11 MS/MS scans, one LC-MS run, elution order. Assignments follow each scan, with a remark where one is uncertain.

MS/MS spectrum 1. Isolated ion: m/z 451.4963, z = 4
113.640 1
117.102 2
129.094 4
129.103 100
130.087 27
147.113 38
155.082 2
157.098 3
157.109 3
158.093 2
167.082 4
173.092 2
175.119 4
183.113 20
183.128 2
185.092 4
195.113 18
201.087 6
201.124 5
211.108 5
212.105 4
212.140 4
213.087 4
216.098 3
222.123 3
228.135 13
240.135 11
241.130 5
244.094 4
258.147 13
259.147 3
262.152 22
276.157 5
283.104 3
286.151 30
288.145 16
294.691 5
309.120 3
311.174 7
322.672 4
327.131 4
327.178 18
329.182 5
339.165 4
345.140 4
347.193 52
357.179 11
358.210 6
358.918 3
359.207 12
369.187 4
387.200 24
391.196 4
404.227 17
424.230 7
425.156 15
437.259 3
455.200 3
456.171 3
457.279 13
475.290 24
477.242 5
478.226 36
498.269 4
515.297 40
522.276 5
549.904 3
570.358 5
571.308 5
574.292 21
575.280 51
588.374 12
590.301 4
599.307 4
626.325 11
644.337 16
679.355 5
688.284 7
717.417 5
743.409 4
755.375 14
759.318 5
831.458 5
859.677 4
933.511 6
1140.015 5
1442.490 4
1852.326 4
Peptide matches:
- RETKEVQTNELKAEK 0.99
Elemental formula: C75H131N23O28
Species: Homo sapiens
Ion assignments:
129.103 y1-H2O
130.087 y1-NH3
147.113 y1
258.147 b4^2+
276.157 y2
286.151 b2
294.691 y5^2+
322.672 b5^2+
327.131 internal TNE-H2O
329.182 y3-H2O
339.165 internal EVQ-H2O
345.140 internal TNE
347.193 y3
357.179 internal EVQ
359.207 y6^2+
369.187 b3-H2O
387.200 b3
457.279 y4-H2O
475.290 y4
498.269 b4-NH3
515.297 b4
522.276 y9-NH3^2+
570.358 y5-H2O
571.308 y10-H2O^2+
588.374 y5
599.307 b10-H2O^2+
626.325 b5-H2O
644.337 b5
717.417 y6
743.409 b6
831.458 y7

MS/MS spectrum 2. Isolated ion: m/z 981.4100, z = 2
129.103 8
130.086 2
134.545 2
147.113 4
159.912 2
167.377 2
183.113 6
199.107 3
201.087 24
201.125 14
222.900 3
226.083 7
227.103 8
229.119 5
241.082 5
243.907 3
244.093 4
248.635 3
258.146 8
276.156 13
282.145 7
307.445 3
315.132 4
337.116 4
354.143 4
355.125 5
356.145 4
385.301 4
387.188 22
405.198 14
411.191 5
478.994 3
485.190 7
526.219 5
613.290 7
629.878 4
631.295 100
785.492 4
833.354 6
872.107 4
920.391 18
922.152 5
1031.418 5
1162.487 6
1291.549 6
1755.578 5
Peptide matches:
- EVAENQQ(deam)NQSSDPEEEK 0.60
- EVAEN(deam)QQNQSSDPEEEK 0.30
Species: Homo sapiens
Ion assignments under the best match:
129.103 y1-H2O
130.086 y1-NH3
147.113 y1
199.107 internal PE-CO
201.087 internal AE
201.125 a2
226.083 internal EN-H2O
227.103 internal PE
229.119 b2
244.093 internal EN
258.146 y2-H2O
276.156 y2
282.145 b3-H2O
315.132 internal AEN
356.145 internal PEE
387.188 y3-H2O
405.198 y3
411.191 b4-H2O
485.190 internal PEEE
526.219 b5-NH3
613.290 y5-H2O
631.295 y5
833.354 y7
920.391 y8
1031.418 y9-NH3
1162.487 y10

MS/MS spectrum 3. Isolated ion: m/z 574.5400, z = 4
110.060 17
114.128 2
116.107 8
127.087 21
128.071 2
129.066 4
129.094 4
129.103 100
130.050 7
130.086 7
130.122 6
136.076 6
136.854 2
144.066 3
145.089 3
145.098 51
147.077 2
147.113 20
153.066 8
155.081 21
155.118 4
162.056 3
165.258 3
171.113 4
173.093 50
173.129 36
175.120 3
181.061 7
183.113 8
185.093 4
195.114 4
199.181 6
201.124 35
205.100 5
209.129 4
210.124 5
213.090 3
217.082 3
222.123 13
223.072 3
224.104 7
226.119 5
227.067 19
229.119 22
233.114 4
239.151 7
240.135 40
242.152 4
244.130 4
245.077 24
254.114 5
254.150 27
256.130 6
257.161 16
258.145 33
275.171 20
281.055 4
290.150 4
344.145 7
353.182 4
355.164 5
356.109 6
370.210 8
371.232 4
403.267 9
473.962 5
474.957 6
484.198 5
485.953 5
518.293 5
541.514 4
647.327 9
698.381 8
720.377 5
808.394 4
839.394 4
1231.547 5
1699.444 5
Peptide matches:
- KLKQMEVQLEEEYEDKQK 0.90
Elemental formula: C99H163N25O35S
Species: Homo sapiens
Ion assignments:
129.103 y1-H2O
130.086 y1-NH3
136.076 Y immonium
147.113 y1
257.161 y2-H2O
258.145 y2-NH3
275.171 y2
403.267 y3
518.293 y4
647.327 y5

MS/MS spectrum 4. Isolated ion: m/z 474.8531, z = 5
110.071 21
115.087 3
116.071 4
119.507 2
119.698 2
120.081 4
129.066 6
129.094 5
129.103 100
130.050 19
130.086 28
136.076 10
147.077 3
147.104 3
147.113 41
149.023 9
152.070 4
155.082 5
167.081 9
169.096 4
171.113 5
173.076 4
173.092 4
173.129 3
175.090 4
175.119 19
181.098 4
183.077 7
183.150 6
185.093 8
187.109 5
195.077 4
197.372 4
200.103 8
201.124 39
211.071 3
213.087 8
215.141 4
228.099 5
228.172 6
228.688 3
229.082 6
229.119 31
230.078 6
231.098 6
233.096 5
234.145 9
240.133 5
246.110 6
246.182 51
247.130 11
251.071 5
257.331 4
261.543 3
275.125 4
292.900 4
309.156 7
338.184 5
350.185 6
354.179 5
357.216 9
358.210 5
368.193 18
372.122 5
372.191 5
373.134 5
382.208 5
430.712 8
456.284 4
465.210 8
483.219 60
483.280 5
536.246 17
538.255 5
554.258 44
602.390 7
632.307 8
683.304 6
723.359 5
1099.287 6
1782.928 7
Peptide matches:
- (pyro)-QAKGDAEEMAQKKQEIKVEVK 0.90
Elemental formula: C101H172N28O35S
Species: Homo sapiens
Ion assignments:
129.103 y1-H2O
130.086 y1-NH3
147.113 y1
155.082 a2
183.077 b2
228.172 y2-H2O
246.182 y2
350.185 b4-H2O
357.216 y3-H2O
368.193 b4
372.191 internal AKGD
373.134 internal GDAE
456.284 y4-H2O
465.210 b5-H2O
483.219 b5
536.246 b6-H2O
554.258 b6
602.390 y5
683.304 b7

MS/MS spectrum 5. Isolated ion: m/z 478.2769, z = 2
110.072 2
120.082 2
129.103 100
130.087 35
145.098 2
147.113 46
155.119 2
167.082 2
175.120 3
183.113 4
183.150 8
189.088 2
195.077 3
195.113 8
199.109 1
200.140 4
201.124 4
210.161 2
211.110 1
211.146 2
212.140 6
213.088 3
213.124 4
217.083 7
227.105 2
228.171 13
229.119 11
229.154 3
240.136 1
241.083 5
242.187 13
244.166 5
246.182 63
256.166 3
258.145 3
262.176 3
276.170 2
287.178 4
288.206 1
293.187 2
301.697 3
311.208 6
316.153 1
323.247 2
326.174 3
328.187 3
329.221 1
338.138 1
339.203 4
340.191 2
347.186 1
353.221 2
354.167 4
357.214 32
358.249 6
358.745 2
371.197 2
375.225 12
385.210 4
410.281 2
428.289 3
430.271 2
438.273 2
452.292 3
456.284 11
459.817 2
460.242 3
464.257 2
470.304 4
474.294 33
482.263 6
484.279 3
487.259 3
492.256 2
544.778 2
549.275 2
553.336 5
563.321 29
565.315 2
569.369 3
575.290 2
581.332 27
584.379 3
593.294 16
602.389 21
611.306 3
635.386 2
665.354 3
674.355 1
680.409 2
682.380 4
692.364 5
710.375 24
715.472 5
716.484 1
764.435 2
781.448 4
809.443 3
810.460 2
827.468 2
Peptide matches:
- (pyro)-QEIKVEVK 0.99
Elemental formula: C43H74N10O14
Species: Homo sapiens
Ion assignments:
129.103 y1-H2O
130.087 y1-NH3
147.113 y1
201.124 internal VE-CO
211.110 internal VE-H2O
213.088 a2
228.171 y2-H2O
229.119 internal VE
229.154 y2-NH3
241.083 b2
242.187 internal IK
246.182 y2
293.187 y5-NH3^2+
301.697 y5^2+
326.174 a3
328.187 internal VEV
354.167 b3
357.214 y3-H2O
375.225 y3
456.284 y4-H2O
474.294 y4
482.263 b4
553.336 a5
563.321 b5-H2O
581.332 b5
584.379 y5-H2O
602.389 y5
682.380 a6
692.364 b6-H2O
710.375 b6
715.472 y6
781.448 a7
809.443 b7

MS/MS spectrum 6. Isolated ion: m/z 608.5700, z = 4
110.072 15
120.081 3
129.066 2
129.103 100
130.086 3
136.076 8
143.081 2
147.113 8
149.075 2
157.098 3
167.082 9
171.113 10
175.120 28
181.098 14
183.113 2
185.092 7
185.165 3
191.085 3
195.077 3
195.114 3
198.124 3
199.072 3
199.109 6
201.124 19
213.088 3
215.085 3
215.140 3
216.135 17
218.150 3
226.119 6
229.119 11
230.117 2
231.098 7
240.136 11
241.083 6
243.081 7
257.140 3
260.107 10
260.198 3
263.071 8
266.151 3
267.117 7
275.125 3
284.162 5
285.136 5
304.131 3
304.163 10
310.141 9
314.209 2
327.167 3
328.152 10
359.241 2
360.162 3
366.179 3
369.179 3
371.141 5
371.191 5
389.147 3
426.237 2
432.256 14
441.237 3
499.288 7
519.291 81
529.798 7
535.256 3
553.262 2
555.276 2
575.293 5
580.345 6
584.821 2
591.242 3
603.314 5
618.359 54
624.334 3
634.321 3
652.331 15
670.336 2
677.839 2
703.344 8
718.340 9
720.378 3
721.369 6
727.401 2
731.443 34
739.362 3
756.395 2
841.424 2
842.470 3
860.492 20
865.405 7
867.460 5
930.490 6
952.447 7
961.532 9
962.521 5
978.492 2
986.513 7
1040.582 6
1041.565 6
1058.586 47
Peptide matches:
- EEKPSVSKVEMQPTELVSKER isolated at M+1 0.90
Elemental formula: C103H176N28O37S
Species: Homo sapiens
Ion assignments:
171.113 internal PT-CO
175.120 y1
181.098 internal PT-H2O
185.092 b3-H2O^2+
198.124 internal QP-CO
199.109 internal PT
201.124 internal VE-CO
216.135 internal SK
226.119 internal QP
229.119 internal VE
231.098 a2
241.083 b2-H2O
260.107 internal MQ
266.151 internal PSV-H2O
284.162 internal PSV
304.163 y2
310.141 internal PTE-H2O
327.167 internal QPT
328.152 internal PTE
360.162 internal VEM
369.179 b3-H2O
371.191 internal PSVS
432.256 y3
441.237 internal PTEL
499.288 internal PSVSK
519.291 y4
529.798 y9^2+
553.262 b5-H2O
584.821 y10-H2O^2+
618.359 y5
652.331 b6-H2O
670.336 b6
677.839 b12-H2O^2+
731.443 y6
739.362 b7-H2O
842.470 y7-H2O
860.492 y7
867.460 b8-H2O
961.532 y8
1040.582 y9-H2O
1041.565 y9-NH3
1058.586 y9

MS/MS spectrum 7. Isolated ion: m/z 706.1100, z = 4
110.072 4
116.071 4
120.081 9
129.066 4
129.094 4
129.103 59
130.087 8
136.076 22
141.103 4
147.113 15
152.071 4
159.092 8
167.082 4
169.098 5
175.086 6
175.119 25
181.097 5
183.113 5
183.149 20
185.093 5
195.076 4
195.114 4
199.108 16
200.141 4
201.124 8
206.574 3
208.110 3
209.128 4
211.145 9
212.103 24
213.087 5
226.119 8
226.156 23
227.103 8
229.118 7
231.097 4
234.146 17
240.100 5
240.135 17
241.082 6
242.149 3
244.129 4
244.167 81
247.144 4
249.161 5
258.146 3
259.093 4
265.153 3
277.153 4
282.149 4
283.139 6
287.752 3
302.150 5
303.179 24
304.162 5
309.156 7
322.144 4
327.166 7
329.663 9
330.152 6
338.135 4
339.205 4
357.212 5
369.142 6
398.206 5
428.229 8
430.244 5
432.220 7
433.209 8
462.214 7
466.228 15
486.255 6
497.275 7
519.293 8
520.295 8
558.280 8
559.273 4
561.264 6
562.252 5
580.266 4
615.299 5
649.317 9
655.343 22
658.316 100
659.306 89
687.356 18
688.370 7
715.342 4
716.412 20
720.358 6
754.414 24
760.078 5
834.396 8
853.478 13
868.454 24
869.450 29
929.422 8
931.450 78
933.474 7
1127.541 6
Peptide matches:
- KEPTQAVVEEQ(deam)VLDKEEPLPEEQR 0.50
- KEPTQAVVEEQVLDKEEPLPEEQR isolated at M+1 0.40
Species: Homo sapiens
Ion assignments under the best match:
169.098 b3-H2O^2+
175.119 y1
240.135 b2-H2O
258.146 b2
303.179 y2
309.156 internal PTQ-H2O
327.166 internal PTQ
329.663 y5^2+
357.212 internal LDK
398.206 internal PTQA
432.220 y3
486.255 internal LDKE
497.275 internal PTQAV
561.264 y4
655.343 b6
658.316 y5
754.414 b7
853.478 b8
868.454 y7

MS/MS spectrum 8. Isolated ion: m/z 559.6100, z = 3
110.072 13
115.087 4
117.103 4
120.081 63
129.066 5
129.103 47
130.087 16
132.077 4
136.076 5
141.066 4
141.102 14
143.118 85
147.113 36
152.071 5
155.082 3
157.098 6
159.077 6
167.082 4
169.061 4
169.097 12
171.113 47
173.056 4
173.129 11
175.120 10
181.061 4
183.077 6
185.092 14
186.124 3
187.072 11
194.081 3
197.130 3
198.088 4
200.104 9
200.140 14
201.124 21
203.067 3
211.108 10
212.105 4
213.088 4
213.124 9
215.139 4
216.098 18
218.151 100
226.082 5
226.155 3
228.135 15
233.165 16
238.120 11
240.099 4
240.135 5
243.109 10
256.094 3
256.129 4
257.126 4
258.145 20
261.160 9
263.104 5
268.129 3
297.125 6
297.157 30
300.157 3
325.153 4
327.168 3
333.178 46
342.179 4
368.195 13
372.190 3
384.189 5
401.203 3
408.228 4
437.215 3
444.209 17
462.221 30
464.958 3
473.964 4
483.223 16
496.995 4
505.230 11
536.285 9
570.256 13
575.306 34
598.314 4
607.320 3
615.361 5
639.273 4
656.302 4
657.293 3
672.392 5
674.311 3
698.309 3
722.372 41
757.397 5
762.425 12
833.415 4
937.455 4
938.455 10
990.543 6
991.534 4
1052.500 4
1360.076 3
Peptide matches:
- GLSPAQADSQFLEN(deam)AK 0.99
Elemental formula: C72H113N19O27
Species: Homo sapiens
Ion assignments:
120.081 F immonium
129.103 y1-H2O
130.087 y1-NH3
141.102 internal PA-CO
143.118 a2
147.113 y1
157.098 internal SP-CO
159.077 internal AD-CO
167.082 internal SP-H2O
169.097 internal PA
171.113 b2
185.092 internal SP
187.072 internal AD
198.088 internal SQ-H2O
200.104 internal AQ
200.140 y2-H2O
201.124 y2-NH3
203.067 internal DS
216.098 internal SQ
218.151 y2
233.165 internal FL-CO
238.120 internal SPA-H2O
240.135 b3-H2O
256.129 internal SPA
258.145 b3
261.160 internal FL
297.157 internal PAQ
333.178 y3
368.195 internal PAQA
384.189 internal SPAQ
408.228 b5-H2O
444.209 y4-H2O
462.221 y4
483.223 internal PAQAD
505.230 internal FLEN(deam)
536.285 b6-H2O
570.256 internal PAQADS
575.306 y5
607.320 b7-H2O
722.372 y6
937.455 y8
1052.500 y9

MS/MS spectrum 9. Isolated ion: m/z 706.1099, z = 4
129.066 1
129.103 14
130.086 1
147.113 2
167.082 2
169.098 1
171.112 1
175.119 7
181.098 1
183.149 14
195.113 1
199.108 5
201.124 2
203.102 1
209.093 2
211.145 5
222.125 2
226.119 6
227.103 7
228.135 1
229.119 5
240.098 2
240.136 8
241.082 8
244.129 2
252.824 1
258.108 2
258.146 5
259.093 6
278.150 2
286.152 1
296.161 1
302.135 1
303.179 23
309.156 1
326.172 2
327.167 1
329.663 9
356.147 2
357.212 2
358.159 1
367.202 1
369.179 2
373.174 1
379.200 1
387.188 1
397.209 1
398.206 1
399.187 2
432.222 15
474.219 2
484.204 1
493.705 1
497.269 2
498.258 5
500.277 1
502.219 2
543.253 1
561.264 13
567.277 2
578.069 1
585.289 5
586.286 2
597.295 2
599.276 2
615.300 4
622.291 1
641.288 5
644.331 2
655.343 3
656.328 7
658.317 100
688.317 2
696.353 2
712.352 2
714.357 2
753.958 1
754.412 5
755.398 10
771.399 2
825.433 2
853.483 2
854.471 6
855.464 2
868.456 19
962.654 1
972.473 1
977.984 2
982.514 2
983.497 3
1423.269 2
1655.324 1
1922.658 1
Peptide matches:
- KEPTQ(deam)AVVEEQVLDKEEPLPEEQR 0.95
Elemental formula: C121H197N31O46
Species: Homo sapiens
Ion assignments:
169.098 b3-H2O^2+
171.112 internal AV
175.119 y1
181.098 internal PT-H2O
183.149 internal PL-CO
199.108 internal PT
201.124 internal VE-CO
209.093 internal EP-H2O
211.145 internal PL
227.103 internal EP
228.135 internal QV
229.119 internal VE
240.098 internal EQ-H2O
240.136 b2-H2O
241.082 internal EE-H2O
244.129 internal DK
258.108 internal EQ
258.146 b2
259.093 internal EE
286.152 y2-NH3
302.135 internal TQ(deam)A
303.179 y2
329.663 y5^2+
356.147 internal EEP
357.212 internal LDK
369.179 internal KEE-H2O
373.174 internal DKE
387.188 internal KEE
399.187 internal PTQ(deam)A
432.222 y3
484.204 internal PEEQ
498.258 internal PTQ(deam)AV
502.219 internal DKEE
543.253 y4-H2O
561.264 y4
567.277 b5-H2O
585.289 b5
641.288 y5-NH3
656.328 b6
658.317 y5
755.398 b7
771.399 y6
854.471 b8
868.456 y7

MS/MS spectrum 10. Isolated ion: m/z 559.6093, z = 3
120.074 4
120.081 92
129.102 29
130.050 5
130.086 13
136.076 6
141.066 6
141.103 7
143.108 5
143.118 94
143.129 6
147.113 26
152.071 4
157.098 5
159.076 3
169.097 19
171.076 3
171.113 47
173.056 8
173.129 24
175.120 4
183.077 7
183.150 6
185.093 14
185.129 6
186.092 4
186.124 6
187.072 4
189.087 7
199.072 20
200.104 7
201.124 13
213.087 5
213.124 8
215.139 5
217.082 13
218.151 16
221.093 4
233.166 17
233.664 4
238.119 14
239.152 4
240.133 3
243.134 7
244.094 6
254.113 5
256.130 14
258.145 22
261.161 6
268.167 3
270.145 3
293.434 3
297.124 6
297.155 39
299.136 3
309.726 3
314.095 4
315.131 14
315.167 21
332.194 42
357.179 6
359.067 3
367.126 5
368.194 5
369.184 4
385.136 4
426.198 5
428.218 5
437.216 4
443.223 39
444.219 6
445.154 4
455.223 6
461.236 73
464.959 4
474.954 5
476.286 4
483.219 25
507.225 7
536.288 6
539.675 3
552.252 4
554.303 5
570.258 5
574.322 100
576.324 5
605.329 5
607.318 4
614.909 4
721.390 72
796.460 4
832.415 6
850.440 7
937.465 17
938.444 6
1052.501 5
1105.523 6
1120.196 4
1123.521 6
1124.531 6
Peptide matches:
- GLSPAQADSQ(deam)FLENAK 0.99
Elemental formula: C72H113N19O27
Species: Homo sapiens
Ion assignments:
120.081 F immonium
129.102 y1-H2O
130.086 y1-NH3
141.103 internal PA-CO
143.118 a2
147.113 y1
157.098 internal SP-CO
159.076 internal AD-CO
169.097 internal PA
171.113 b2
185.093 internal SP
187.072 internal AD
189.087 internal SQ(deam)-CO
199.072 internal SQ(deam)-H2O
200.104 internal AQ
201.124 y2-NH3
215.139 internal LE-CO
217.082 internal SQ(deam)
218.151 y2
233.166 internal FL-CO
238.119 internal SPA-H2O
240.133 b3-H2O
243.134 internal LE
244.094 internal EN
256.130 internal SPA
258.145 b3
261.161 internal FL
297.155 internal PAQ
315.131 internal QAD
315.167 y3-NH3
332.194 y3
357.179 internal LEN
368.194 internal PAQA
428.218 internal LENA
443.223 y4-H2O
461.236 y4
483.219 internal PAQAD
536.288 b6-H2O
574.322 y5
607.318 b7-H2O
721.390 y6
832.415 y7-H2O
850.440 y7
937.465 y8
1052.501 y9
1105.523 y10-H2O
1123.521 y10
1124.531 y10 isotope

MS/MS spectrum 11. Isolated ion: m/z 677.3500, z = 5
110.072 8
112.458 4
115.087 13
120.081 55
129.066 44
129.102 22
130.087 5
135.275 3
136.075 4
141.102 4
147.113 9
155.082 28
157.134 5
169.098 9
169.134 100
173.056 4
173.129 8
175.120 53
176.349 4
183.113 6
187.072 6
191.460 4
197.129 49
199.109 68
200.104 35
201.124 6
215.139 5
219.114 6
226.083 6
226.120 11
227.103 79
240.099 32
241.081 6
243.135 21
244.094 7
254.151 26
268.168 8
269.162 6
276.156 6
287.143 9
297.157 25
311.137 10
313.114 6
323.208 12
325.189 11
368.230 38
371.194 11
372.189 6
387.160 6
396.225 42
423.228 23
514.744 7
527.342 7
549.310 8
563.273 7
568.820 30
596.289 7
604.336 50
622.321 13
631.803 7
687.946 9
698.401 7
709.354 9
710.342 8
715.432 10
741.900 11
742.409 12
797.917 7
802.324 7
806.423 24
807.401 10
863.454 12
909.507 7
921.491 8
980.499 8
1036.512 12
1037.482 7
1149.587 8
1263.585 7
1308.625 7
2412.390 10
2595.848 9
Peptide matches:
- AGAPVPEPPKEEQQQ(deam)ALEQFAAAAAHSTPVRR 0.25
- AGAPVPEPPKEEQ(deam)QQALEQFAAAAAHSTPVRR 0.20
- AGAPVPEPPKEEQQQALEQFAAAAAHSTPVRR isolated at M+1 0.20
- AGAPVPEPPKEEQQ(deam)QALEQFAAAAAHSTPVRR 0.20
Species: Homo sapiens
Ion assignments under the best match:
110.072 H immonium
120.081 F immonium
129.066 b2
175.120 y1
200.104 b3
226.120 internal GAP
268.168 internal APV
269.162 a4
297.157 b4
323.208 internal PPK
325.189 internal GAPV
368.230 a5
371.194 internal LEQ
396.225 b5
423.228 internal PVPE
527.342 y4
568.820 y11^2+
604.336 y12^2+
622.321 b7
698.401 y6-NH3
709.354 internal PPKEEQ
741.900 y14^2+
797.917 y15-NH3^2+
806.423 y15^2+

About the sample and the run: The sample was taken from Homo sapiens. Proteins were proteolysed with trypsin. Fragmentation | HCD.